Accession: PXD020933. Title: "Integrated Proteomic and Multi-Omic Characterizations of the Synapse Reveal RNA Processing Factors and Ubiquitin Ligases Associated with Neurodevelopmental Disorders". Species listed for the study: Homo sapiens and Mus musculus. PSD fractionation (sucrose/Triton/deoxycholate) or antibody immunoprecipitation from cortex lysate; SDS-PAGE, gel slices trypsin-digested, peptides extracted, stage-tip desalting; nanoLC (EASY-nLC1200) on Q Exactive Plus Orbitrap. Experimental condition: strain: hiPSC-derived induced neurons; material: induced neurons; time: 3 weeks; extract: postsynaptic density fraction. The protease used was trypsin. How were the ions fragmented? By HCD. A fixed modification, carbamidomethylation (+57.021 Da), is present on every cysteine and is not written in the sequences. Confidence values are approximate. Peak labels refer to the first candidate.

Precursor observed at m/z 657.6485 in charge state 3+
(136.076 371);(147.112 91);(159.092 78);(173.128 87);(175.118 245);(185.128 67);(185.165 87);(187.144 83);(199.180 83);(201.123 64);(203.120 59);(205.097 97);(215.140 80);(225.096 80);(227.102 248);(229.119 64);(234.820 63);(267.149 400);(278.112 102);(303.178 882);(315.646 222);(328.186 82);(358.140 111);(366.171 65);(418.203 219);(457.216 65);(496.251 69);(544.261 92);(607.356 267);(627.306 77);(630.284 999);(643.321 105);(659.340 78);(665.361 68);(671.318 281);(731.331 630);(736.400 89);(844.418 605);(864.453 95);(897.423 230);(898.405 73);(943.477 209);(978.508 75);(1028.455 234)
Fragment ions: y1 175.118, y2 303.178, y3 418.203, y5 630.284, y5^2 315.646, y6 731.331, y6^2 366.171, y7 844.418, y8 943.477, b6 671.318, b8 897.423, b9 1028.455, a2 267.149, a6 643.321, internal LT-28 187.144, internal FG 205.097, internal LT 215.140, internal PE 227.102, internal GGY 278.112, internal PEM 358.140, imm(Y) 136.076
Shortlist:
1) FFGGYVPEMVLTPDDQR - confident
Formula: C90H131N21O27S
Calculated monoisotopic mass: 1969.9244 Da
Error: -0.4 ppm
Intensity explained: 77%
Residues whose order the peaks leave open: F1-V6, P7-E8, P13-D14